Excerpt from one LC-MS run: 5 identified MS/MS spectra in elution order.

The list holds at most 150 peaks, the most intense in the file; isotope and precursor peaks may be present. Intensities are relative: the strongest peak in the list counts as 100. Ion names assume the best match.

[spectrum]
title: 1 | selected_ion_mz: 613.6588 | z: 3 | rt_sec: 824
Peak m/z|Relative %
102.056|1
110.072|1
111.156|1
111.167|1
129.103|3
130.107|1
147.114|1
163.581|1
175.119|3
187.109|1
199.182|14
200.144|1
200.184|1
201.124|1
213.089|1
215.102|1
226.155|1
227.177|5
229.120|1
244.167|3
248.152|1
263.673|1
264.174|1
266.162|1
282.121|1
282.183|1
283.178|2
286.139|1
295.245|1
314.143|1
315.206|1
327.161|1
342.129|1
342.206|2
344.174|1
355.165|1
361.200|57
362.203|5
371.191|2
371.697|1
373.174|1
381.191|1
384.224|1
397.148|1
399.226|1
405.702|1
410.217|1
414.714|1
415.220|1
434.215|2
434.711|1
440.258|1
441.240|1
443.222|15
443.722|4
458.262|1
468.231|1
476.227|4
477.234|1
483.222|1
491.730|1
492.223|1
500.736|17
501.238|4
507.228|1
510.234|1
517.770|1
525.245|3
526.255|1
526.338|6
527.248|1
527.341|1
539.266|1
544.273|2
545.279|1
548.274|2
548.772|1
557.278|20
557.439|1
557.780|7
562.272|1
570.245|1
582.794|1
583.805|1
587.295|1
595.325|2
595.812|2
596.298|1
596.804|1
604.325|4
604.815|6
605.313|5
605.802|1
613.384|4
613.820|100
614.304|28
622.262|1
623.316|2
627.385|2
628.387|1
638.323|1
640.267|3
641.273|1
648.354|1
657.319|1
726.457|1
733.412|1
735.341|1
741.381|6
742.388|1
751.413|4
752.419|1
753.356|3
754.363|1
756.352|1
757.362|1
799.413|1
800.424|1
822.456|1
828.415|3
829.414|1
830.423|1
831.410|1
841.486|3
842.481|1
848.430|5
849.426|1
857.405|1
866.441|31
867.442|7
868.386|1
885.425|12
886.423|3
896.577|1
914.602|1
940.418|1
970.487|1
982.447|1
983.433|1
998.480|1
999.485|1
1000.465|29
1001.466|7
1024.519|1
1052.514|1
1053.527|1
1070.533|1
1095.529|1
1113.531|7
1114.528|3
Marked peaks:
immonium E: 102.056
y1-H2O: 129.103
y1-H2O iso1: 130.107
y1: 147.114
b2: 200.144
y2-H2O: 226.155
y2: 244.167
y5++: 263.673
y5++ iso1: 264.174
b3-H2O: 283.178
y5: 526.338
b5-NH3: 527.248
y5 iso1: 527.341
b5: 544.273
b5 iso1: 545.279
b6-H2O: 623.316
y6: 627.385
y6 iso1: 628.387
y12++: 648.354
b12++: 657.319
y7: 726.457
b7: 756.352
y8: 841.486
b8-NH3: 868.386
a9: 970.487
b9: 998.480
b9 iso1: 999.485
b10: 1113.531
b10 iso1: 1114.528
Likeliest peptide: KATNEPDEIDVTPGKPK
ID confidence: probable
Modifications: none
Molecular formula: C79H131N21O29
Mass error: +6.7 ppm
From protein: Sec-independent protein translocase protein TatA (tatA, A0A4P6HNK4)
Order taken from the database: K1-A2, T3-E5, P6-D7, E8-I9, P13-K15
Probably co-isolated: ILDGSHKDWR, 2+, precursor 613.82. Ions: y1 175.119, b2 227.177, b3 342.206, y2 361.200, b4 399.226, y3 476.227, y4 604.325, y5 741.381, b7 751.413, y6 828.415, b8 866.441, y8 1000.465

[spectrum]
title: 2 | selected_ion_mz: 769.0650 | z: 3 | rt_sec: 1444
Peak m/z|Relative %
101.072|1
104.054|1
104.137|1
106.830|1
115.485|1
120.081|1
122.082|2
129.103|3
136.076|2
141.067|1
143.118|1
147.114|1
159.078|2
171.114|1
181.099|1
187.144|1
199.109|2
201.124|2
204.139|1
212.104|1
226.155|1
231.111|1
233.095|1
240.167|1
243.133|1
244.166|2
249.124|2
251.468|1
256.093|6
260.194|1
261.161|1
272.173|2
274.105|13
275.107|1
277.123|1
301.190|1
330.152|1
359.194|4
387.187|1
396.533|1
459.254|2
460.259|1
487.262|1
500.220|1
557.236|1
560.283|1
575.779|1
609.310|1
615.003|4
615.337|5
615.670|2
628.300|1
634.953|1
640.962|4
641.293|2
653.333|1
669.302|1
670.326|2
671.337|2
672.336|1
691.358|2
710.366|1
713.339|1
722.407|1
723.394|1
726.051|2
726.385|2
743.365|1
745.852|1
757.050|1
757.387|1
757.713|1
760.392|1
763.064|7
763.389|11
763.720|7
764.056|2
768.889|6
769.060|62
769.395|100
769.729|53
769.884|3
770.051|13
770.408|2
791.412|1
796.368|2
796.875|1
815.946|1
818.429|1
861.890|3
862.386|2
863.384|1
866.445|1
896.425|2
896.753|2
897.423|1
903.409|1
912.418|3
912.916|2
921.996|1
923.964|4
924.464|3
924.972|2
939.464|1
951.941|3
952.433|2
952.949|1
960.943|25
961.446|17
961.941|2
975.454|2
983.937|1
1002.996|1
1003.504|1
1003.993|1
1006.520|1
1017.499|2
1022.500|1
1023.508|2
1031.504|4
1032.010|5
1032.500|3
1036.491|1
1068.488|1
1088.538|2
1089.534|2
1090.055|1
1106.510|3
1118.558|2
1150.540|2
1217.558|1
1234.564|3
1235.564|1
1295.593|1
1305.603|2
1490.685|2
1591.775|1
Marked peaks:
immonium Q: 101.072
immonium F: 120.081
y1-H2O: 129.103
immonium Y: 136.076
y1: 147.114
y2-H2O: 226.155
y2: 244.166
a2: 249.124
internal-DAS-H2O: 256.093
internal-DAS: 274.105
internal-DAS iso1: 275.107
b2: 277.123
y3: 301.190
y5: 459.254
y5 iso1: 460.259
y11++: 609.310
y7-H2O: 653.333
y7: 671.337
y7 iso1: 672.336
y13++: 722.407
precursor-H2O+++: 763.064
precursor-NH3+++: 763.389
precursor-NH3+++ iso1: 763.720
precursor-NH3+++ iso2: 764.056
precursor+++: 769.060
precursor+++ iso1: 769.395
precursor+++ iso2: 769.729
b15++: 866.445
y17++: 921.996
b16++: 923.964
b16++ iso1: 924.464
b16++ iso2: 924.972
b9: 975.454
b18++: 1002.996
b18++ iso1: 1003.504
y19-NH3++: 1006.520
b19-H2O++: 1022.500
b19++: 1031.504
b19++ iso1: 1032.010
b10: 1088.538
b10 iso1: 1089.534
y10: 1118.558
Likeliest peptide: EFADGRGELIVYQRPDASGPK
ID confidence: secure
Modifications: none
Molecular formula: C101H157N29O33
Mass error: +10.1 ppm
From protein: Adenylate cyclase (C3Y92_18650, A0A4P6I537)
Order taken from the database: E1-F2, A3-D4, G5-E8, Y12-R14, A17-S18

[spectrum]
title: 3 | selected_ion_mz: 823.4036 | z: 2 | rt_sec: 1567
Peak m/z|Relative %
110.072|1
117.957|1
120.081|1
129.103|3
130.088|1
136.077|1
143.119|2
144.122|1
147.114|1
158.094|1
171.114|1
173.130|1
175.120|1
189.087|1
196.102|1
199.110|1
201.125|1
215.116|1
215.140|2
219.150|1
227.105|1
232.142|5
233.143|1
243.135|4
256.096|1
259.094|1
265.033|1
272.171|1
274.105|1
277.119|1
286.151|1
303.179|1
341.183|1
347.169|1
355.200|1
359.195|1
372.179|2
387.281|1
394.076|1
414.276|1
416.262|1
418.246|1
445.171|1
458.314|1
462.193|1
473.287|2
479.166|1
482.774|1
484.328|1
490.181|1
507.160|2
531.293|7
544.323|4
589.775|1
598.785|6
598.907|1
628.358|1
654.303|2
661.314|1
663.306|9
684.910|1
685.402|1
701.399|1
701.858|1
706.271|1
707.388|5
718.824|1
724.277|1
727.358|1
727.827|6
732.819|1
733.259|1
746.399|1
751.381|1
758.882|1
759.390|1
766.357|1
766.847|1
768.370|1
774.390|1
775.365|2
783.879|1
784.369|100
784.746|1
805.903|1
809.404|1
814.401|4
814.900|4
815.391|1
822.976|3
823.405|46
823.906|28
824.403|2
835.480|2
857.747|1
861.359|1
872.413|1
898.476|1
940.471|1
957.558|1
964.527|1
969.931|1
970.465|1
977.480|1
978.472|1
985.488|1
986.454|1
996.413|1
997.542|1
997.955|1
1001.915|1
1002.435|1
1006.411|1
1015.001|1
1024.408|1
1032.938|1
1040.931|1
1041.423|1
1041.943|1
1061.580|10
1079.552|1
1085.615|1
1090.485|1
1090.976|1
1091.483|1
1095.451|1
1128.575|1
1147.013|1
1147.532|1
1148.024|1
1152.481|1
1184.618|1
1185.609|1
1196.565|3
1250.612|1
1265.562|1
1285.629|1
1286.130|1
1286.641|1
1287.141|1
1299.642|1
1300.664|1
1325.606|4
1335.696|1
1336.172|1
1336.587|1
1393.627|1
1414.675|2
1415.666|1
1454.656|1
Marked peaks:
immonium F: 120.081
y1-NH3: 158.094
y1: 175.120
y2-NH3: 215.116
y2: 232.142
y2 iso1: 233.143
y3: 347.169
y4-NH3: 445.171
y4: 462.193
b6: 661.314
y13++: 701.858
b14-NH3++: 727.827
a7: 746.399
y14++: 758.882
y14++ iso1: 759.390
b7: 774.390
y7: 775.365
precursor-H2O++: 814.401
precursor-H2O++ iso1: 814.900
precursor++: 823.405
precursor++ iso1: 823.906
precursor++ iso2: 824.403
y8: 872.413
y9: 985.488
b11: 1184.618
b12: 1299.642
b13: 1414.675
b14-NH3: 1454.656
Likeliest peptide: ENGFGRLPVVDDDGR
ID confidence: probable
Modifications: none
Molecular formula: C69H108N22O25
Mass error: +4.3 ppm
From protein: CBS domain-containing protein (C3Y92_01935, A0A4P6HHV2)
Order taken from the database: G3-R6, V9-D11
Probably co-isolated: FELGLQQKQDAVIR, 2+, precursor 822.96. Ions: b2 277.119, y4 458.314, y6 701.399, y8 957.558, y9 1085.615

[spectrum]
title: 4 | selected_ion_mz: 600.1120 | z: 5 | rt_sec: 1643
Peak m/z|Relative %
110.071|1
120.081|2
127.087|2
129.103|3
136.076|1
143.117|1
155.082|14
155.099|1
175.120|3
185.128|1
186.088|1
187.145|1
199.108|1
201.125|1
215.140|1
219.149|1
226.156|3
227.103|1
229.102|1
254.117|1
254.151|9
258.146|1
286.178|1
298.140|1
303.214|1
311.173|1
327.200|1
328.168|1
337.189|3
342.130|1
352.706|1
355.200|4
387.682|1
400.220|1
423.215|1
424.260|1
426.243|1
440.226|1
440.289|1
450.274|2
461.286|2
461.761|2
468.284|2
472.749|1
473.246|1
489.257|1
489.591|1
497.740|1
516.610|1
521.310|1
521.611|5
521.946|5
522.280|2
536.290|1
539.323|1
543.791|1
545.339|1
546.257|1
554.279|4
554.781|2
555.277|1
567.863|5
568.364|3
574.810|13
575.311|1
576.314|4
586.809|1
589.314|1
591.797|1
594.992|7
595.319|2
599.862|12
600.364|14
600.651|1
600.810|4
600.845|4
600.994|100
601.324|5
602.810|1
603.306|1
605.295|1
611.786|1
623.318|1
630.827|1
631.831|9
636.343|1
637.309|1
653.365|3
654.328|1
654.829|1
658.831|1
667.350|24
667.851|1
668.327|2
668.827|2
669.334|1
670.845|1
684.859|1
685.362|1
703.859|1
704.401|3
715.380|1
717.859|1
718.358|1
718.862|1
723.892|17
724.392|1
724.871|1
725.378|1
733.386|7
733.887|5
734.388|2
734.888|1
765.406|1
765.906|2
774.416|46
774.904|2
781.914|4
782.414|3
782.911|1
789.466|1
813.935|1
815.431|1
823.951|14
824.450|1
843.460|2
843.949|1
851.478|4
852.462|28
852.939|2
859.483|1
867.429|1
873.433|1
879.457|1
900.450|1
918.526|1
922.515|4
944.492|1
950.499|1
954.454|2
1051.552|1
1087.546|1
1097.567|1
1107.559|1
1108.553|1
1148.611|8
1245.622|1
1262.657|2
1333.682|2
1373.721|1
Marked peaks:
immonium H: 110.071
immonium Y: 136.076
y1: 175.120
y2: 303.214
b8++: 423.215
b9++: 472.749
b9++ iso1: 473.246
y13+++: 489.257
y13+++ iso1: 489.591
y14+++: 521.611
y14+++ iso1: 521.946
y14+++ iso2: 522.280
y4: 545.339
b10++: 554.279
b10++ iso1: 554.781
y9-H2O++: 576.314
b11++: 602.810
b11++ iso1: 603.306
b12++: 668.327
b12++ iso1: 668.827
b12++ iso2: 669.334
y12++: 684.859
y12++ iso1: 685.362
b13++: 717.859
b13++ iso1: 718.358
b13++ iso2: 718.862
y13-NH3++: 724.871
y13-NH3++ iso1: 725.378
y13++: 733.386
y13++ iso1: 733.887
y13++ iso2: 734.388
y13++ iso3: 734.888
y14++: 781.914
y14++ iso1: 782.414
y14++ iso2: 782.911
y6: 789.466
y7: 918.526
b9: 944.492
b10: 1107.559
Likeliest peptide: IPVDPDAHVYPMVPPGAANHEMILEKR
ID confidence: probable
Modifications: none
Molecular formula: C134H210N36O38S2
Mass error: +6.3 ppm
From protein: Acetolactate synthase (ilvB, A0A4P6HZ04)
Order taken from the database: I1-H8, G16-H20, M22-I23, L24-E25

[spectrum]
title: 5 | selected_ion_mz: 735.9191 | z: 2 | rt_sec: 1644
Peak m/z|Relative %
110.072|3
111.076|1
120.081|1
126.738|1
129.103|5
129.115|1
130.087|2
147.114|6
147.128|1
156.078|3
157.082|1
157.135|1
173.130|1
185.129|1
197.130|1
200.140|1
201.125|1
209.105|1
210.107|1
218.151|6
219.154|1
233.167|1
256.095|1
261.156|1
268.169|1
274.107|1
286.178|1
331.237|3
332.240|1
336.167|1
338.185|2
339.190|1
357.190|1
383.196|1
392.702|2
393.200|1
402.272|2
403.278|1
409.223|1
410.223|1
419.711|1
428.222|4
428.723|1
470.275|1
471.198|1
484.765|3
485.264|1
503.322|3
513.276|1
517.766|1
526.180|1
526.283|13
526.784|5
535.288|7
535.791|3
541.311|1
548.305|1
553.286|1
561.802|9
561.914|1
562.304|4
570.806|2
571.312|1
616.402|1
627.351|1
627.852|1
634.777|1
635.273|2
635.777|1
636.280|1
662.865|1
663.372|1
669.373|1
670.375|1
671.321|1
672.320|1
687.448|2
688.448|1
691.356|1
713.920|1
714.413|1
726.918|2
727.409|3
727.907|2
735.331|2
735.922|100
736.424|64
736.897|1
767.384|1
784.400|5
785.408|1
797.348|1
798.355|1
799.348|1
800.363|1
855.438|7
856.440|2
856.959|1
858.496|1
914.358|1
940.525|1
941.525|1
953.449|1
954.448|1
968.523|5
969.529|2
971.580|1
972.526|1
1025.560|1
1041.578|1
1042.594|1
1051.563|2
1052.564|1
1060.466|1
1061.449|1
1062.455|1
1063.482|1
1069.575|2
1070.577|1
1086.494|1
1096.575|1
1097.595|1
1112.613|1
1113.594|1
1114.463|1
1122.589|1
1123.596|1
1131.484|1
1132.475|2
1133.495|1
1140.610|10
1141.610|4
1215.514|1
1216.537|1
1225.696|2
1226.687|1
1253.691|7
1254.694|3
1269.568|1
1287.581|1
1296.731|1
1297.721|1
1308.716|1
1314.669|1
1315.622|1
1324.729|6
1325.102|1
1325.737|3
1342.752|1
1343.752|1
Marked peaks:
y1-H2O: 129.103
a1: 129.115
y1-NH3: 130.087
y1: 147.114
internal-LA-CO: 157.135
internal-LA: 185.129
y2-H2O: 200.140
y2-NH3: 201.125
y2: 218.151
y2 iso1: 219.154
internal-AIT-H2O: 268.169
internal-AIT: 286.178
y3: 331.237
y3 iso1: 332.240
b3: 357.190
b7++: 392.702
b7++ iso1: 393.200
y4: 402.272
y4 iso1: 403.278
b8-NH3++: 419.711
b8++: 428.222
b8++ iso1: 428.723
b4: 470.275
b9++: 484.765
b9++ iso1: 485.264
y5: 503.322
b10-H2O++: 526.283
b10-H2O++ iso1: 526.784
b10++: 535.288
b10++ iso1: 535.791
b5: 541.311
b11-H2O++: 561.802
b11-H2O++ iso1: 562.304
b11++: 570.806
b11++ iso1: 571.312
y6: 616.402
b12++: 627.351
b12++ iso1: 627.852
b13++: 662.865
b13++ iso1: 663.372
b6: 669.373
b6 iso1: 670.375
y7: 687.448
y7 iso1: 688.448
precursor-H2O++: 726.918
precursor-NH3++: 727.409
precursor-NH3++ iso1: 727.907
precursor++: 735.922
precursor++ iso1: 736.424
b7: 784.400
b7 iso1: 785.408
b8: 855.438
b8 iso1: 856.440
a9: 940.525
a9 iso1: 941.525
b9: 968.523
b9 iso1: 969.529
a10: 1041.578
b10-H2O: 1051.563
b10-H2O iso1: 1052.564
b10: 1069.575
b10 iso1: 1070.577
a11: 1112.613
b11-H2O: 1122.589
b11-H2O iso1: 1123.596
b11: 1140.610
b11 iso1: 1141.610
y12-H2O: 1225.696
b12: 1253.691
b12 iso1: 1254.694
y13-H2O: 1296.731
b13: 1324.729
b13 iso1: 1325.737
Likeliest peptide: RAELAQDAITALAK
ID confidence: secure
Modifications: none
Molecular formula: C63H111N19O21
Mass error: +2.3 ppm
From protein: Heat resistance protein YfdX1 (C3Y92_06055, A0A4P6HIE6)
Order taken from the database: R1-E3

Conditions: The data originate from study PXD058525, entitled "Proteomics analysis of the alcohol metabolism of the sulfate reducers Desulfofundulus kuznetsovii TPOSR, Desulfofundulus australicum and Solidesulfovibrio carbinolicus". Sample details: material: cells; genotype: wild type; treatment: electron donor: methanol; dose: 20 mM; medium: sulfate basal medium with cobalt and vitamin B12; time: mid-exponential phase. Enzymatic digestion was performed using trypsin. Spectra were acquired by HCD fragmentation; the instrument was Orbitrap Exploris 480.